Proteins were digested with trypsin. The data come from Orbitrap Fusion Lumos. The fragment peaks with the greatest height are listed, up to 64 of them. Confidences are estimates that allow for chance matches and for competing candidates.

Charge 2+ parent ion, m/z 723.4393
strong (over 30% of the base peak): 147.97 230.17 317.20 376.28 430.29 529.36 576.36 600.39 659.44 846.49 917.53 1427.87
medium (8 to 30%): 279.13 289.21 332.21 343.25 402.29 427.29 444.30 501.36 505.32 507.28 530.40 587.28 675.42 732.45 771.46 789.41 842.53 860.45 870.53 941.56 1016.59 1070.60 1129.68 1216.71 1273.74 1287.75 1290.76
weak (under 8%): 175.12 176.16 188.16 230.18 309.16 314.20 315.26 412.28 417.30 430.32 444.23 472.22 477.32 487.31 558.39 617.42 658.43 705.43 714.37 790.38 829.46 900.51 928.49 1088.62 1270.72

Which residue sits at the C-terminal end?
Residue: lysine (K).

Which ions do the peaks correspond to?
376.28 (y1+ +K(tmt)) | 505.32 (y2+ +E) | 576.36 (y3+ +A) | 675.42 (y4+ +V) | 732.45 (y5+ +G) | 846.49 (y6+ +N) | 917.53 (y7+ +A) | 1016.59 (y8+ +V) | 1129.68 (y9+ +L) | 317.20 (b1+ +(tmt)-S) | 430.29 (b2+ +L) | 529.36 (b3+ +V) | 600.39 (b4+ +A) | 771.46 (b6+ +NG) | 870.53 (b7+ +V) | 941.56 (b8+ +A) | 1070.60 (b9+ +E) | 487.31 (y2-H2O+) | 829.46 (y6-NH3+) | 900.51 (y7-NH3+) | 412.28 (b2-H2O+) | 289.21 (a1+) | 402.29 (a2+) | 501.36 (a3+) | 842.53 (a7+) | 230.17 (cleaved tag)

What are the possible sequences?
(tmt)-SLVANGVAEK(tmt) [confident]

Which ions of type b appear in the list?
b1, b2, b3, b4, b6, b7, b8 and b9.

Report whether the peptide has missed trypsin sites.
Missed sites: 0.